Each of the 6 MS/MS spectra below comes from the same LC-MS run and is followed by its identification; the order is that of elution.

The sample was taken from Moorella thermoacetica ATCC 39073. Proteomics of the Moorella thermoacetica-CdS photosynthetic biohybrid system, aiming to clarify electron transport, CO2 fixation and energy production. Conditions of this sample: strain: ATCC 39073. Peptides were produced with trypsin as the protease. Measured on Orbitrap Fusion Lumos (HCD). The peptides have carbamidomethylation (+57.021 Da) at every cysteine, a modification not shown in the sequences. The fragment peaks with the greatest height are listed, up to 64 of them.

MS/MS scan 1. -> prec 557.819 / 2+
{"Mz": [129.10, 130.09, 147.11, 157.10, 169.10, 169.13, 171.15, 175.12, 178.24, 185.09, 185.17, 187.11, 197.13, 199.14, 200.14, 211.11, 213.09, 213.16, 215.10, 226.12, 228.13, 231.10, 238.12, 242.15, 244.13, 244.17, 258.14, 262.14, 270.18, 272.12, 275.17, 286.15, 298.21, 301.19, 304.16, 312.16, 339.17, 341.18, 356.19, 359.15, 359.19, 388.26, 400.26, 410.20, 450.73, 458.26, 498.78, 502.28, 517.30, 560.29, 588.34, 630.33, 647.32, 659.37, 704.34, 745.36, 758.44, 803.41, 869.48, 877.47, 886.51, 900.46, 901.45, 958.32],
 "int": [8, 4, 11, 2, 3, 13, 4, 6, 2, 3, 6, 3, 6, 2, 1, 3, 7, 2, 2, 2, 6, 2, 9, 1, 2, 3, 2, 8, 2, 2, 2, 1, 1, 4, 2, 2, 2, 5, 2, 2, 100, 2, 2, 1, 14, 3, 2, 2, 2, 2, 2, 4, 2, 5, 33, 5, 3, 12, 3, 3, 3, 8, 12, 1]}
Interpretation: VQQVAAELQK picked at isotope +1
Confidence: probable, 90%
Chemical formula: C48H84N14O16; Monoisotopic mass: 1112.6190 Da; Bonds covered: 8 of 9; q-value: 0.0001
Labelled peaks:
y1 147.11
y2 275.17
y3 388.26
y4 517.30
y5 588.34
y6 659.37
y7 758.44
y8 886.51
b2 228.13
b3 356.19
y1-18 129.10
y1-17 130.09
y2-17 258.14
y8-17 869.48
y9-18^2 498.78
b2-17 211.11
b3-17 339.17
a2 200.14

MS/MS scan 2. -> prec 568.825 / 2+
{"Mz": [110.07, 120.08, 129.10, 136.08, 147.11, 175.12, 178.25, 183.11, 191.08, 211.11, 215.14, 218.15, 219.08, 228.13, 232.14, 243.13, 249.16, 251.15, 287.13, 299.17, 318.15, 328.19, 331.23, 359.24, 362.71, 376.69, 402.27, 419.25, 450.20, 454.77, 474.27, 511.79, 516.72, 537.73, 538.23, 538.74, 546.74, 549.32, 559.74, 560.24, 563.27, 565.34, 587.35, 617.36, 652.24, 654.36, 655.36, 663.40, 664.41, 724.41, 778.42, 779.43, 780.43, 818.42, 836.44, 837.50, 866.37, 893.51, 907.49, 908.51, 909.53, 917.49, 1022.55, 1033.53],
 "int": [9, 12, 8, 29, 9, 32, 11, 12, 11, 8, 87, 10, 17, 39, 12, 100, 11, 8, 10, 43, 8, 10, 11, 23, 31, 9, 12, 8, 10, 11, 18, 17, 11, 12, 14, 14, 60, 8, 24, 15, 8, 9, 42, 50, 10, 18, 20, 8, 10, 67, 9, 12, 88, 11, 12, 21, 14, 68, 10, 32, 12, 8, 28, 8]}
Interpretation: LEIYSQALAK picked at isotope +1
Confidence: confident, 99%
Chemical formula: C52H86N12O16; Monoisotopic mass: 1134.6285 Da; Bonds covered: 8 of 9; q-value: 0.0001
Labelled peaks:
y1 147.11
y2 218.15
y3 331.23
y4 402.27
y6 617.36
y7 780.43
y8 893.51
y9 1022.55
b2 243.13
y1-18 129.10
a2 215.14
internal SQA 287.13
internal YSQA 450.20
Y immonium 136.08

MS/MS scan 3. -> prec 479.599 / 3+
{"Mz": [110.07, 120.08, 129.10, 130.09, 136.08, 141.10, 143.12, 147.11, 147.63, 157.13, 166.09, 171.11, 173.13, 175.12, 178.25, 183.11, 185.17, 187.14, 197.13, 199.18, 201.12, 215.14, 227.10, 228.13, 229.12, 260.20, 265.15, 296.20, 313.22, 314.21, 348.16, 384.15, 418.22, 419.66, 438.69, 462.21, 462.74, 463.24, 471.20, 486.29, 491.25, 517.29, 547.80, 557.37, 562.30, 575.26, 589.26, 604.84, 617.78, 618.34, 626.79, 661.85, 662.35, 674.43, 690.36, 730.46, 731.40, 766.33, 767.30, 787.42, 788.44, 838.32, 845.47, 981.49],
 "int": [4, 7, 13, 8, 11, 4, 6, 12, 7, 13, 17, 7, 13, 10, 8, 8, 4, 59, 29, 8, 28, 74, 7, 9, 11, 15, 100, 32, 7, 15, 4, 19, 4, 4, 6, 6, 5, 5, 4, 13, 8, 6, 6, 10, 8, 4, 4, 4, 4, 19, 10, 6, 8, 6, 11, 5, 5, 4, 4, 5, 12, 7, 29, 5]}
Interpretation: LDLLGHDDPTVIK picked at isotope +1
Confidence: confident, 99%
Chemical formula: C64H106N16O21; Monoisotopic mass: 1434.7718 Da; Bonds covered: 9 of 12; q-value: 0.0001
Labelled peaks:
y1 147.11
y2 260.20
y5 557.37
y7 787.42
y8^2 462.74
y9 981.49
y9^2 491.25
y10^2 547.80
y12^2 661.85
b2 229.12
y1-18 129.10
y1-17 130.09
a2 201.12
a3 314.21
H immonium 110.07

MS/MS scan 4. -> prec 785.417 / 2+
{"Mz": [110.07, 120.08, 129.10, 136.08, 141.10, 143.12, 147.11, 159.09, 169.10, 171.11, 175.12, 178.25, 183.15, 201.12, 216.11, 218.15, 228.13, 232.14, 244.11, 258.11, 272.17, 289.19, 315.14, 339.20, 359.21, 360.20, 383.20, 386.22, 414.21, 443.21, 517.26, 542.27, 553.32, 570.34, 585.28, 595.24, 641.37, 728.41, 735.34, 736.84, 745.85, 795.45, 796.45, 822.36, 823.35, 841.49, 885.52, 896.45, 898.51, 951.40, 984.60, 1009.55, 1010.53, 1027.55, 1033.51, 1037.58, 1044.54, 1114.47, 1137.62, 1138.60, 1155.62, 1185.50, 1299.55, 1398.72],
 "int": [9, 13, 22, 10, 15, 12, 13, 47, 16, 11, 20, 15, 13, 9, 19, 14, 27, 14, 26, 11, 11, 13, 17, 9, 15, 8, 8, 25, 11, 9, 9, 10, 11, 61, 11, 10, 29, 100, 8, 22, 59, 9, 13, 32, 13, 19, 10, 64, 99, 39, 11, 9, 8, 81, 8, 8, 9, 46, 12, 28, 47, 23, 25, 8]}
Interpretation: VAGWQEGISAPLQGR picked at isotope +1
Confidence: confident, 99%
Chemical formula: C69H109N21O21; Monoisotopic mass: 1567.8107 Da; Bonds covered: 12 of 14; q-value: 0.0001
Labelled peaks:
y1 175.12
y2 232.14
y3 360.20
y5 570.34
y6 641.37
y7 728.41
y8 841.49
y9 898.51
y10 1027.55
y11 1155.62
y13 1398.72
b2 171.11
b3 228.13
b4 414.21
b5 542.27
y5-17 553.32
y10-18 1009.55
y10-17 1010.53
y11-18 1137.62
y11-17 1138.60
a2 143.12
a4 386.22
internal AP-28 141.10
internal AP 169.10
internal IS 201.12
internal GW-28 216.11
internal GW 244.11
internal QE 258.11
internal WQ 315.14
internal PLQ 339.20
internal AGWQ 443.21
W immonium 159.09

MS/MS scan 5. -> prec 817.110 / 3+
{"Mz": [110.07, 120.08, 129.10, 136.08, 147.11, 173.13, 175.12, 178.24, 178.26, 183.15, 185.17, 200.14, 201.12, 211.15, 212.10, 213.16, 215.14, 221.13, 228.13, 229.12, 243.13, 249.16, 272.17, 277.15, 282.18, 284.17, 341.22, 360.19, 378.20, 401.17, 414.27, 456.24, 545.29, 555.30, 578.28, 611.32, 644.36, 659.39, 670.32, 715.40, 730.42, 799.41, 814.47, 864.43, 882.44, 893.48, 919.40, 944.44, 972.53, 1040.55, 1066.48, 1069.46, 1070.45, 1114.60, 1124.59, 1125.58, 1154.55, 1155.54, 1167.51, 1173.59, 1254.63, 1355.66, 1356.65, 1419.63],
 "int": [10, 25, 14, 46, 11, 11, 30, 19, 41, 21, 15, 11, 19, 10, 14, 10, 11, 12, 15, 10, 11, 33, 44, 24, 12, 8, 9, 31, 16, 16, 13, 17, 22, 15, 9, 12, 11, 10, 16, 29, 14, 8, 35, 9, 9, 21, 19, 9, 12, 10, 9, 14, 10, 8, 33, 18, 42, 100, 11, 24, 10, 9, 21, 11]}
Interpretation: AGLAMHSLTLEPIAASAVAVPAAMR picked at isotope +1
Confidence: probable, 90%
Chemical formula: C107H182N30O31S2; Monoisotopic mass: 2447.3029 Da; Bonds covered: 10 of 24; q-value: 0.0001
Labelled peaks:
y1 175.12
y5 545.29
y6 644.36
y7 715.40
y8 814.47
y10 972.53
y12 1114.60
b9 882.44
b11 1124.59
b12^2 611.32
b9-18 864.43
H immonium 110.07

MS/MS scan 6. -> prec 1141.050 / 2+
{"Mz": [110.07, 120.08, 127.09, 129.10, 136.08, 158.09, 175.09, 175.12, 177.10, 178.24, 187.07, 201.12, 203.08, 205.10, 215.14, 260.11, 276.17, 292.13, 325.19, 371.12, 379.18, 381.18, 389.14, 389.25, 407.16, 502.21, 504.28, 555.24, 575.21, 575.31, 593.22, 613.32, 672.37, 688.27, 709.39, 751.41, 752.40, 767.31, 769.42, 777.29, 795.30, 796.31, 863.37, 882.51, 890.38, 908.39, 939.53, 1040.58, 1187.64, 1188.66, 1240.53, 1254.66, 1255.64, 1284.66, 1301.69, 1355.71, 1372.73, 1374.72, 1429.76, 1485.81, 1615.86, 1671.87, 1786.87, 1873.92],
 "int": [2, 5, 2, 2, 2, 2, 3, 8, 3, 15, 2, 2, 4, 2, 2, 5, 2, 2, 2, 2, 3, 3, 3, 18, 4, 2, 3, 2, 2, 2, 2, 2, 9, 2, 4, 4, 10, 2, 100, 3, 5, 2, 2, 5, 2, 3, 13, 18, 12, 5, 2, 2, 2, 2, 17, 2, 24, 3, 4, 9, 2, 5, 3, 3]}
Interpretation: AMGFSDGEIANFTGLPPADITR picked at isotope +1
Confidence: confident, 99%
Chemical formula: C100H154N26O33S; Monoisotopic mass: 2279.0892 Da; Bonds covered: 18 of 21; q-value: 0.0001
Labelled peaks:
y1 175.12
y2 276.17
y3 389.25
y4 504.28
y5 575.31
y6 672.37
y7 769.42
y8 882.51
y9 939.53
y10 1040.58
y11 1187.64
y12 1301.69
y13 1372.73
y14 1485.81
y16 1671.87
y18 1873.92
b2 203.08
b3 260.11
b8 795.30
b9 908.39
b12 1240.53
y1-17 158.09
y7-18 751.41
y7-17 752.40
y12-17 1284.66
y13-17 1355.71
b8-18 777.29
b9-18 890.38
a2 175.09
a8 767.31
internal GF-28 177.10
internal GE 187.07
internal GF 205.10
internal IT 215.14
internal GFS 292.13
internal PPAD 381.18
F immonium 120.08